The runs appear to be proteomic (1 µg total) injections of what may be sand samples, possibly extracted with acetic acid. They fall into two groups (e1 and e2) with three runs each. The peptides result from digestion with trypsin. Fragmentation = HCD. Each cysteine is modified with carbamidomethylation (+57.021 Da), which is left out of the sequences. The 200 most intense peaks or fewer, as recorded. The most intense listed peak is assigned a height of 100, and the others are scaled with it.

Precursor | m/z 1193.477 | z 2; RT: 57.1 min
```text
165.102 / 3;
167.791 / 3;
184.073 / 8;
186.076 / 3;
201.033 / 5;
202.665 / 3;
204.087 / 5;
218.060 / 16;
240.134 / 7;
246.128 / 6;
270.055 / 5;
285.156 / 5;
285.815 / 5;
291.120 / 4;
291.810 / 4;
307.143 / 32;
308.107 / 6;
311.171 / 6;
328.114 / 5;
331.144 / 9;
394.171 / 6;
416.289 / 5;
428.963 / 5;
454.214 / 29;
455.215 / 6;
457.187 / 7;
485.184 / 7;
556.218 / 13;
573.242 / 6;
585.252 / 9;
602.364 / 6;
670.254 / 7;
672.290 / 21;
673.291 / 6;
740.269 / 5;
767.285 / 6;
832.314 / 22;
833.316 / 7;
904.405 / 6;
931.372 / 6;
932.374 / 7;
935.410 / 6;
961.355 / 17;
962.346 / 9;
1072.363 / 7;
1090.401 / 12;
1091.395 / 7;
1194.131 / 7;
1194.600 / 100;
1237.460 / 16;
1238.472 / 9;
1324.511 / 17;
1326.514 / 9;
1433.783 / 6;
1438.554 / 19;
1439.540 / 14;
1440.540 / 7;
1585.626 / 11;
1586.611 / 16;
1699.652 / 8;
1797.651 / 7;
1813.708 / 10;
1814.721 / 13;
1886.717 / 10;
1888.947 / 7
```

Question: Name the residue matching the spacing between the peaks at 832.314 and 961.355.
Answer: It works out to 129.041, which fits glutamate (E) (residue mass 129.043).

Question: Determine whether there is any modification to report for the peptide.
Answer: Negative.

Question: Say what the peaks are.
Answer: y(2) at 307.143 | y(3) at 454.214 | y(4) at 585.252 | y(5) at 672.290 | y(6) at 832.314 | y(7) at 961.355 | y(8) at 1090.401 | y(9) at 1237.460 | y(10) at 1324.511 | y(11) at 1438.554 | y(12) at 1585.626 | y(13) at 1699.652 | y(14) at 1813.708 | b(2) at 218.060 | b(3) at 331.144 | b(6) at 573.242 | b(5)-NH3 at 485.184 | b(6)-NH3 at 556.218 | b(7)-NH3 at 670.254 | b(9)-NH3 at 931.372 | LGN internal at 285.156 | FC internal at 308.107 | y(3) isotope at 455.215 | y(5) isotope at 673.291 | y(6) isotope at 833.316 | y(9) isotope at 1238.472 | y(14) isotope at 1814.721

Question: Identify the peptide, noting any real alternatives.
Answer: GCLGNANNFNSFEECSMFCK [99%]

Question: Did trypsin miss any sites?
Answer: None present.

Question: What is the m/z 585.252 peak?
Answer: m/z 585.252, ion y(4), the last 4 residues (MFCK), charge 1+.